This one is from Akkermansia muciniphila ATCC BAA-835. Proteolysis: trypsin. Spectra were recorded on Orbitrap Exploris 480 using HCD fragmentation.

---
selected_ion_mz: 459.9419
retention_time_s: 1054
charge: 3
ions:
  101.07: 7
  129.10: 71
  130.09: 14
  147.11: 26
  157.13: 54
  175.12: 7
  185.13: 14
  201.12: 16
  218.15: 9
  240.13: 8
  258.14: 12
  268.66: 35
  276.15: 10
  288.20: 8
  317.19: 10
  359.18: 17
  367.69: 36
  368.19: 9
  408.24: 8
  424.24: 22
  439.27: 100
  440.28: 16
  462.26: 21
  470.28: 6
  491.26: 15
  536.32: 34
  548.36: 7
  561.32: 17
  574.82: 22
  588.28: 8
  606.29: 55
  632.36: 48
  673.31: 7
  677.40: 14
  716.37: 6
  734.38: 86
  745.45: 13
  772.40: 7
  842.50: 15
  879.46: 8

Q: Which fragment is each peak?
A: 129.10 y1-H2O | 130.09 y1-NH3 | 147.11 y1 | 157.13 internal IA-CO | 185.13 internal IA | 240.13 internal PAA | 258.14 y2-H2O | 268.66 b6++ | 276.15 y2 | 317.19 b7++ | 439.27 b5 | 462.26 y4 | 470.28 y9++ | 536.32 b6 | 561.32 y5 | 632.36 y6 | 745.45 y7 | 842.50 y8

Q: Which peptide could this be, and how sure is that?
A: {"KPAAAPPIAVSVEK": 0.99}

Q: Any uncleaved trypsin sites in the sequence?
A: No, none.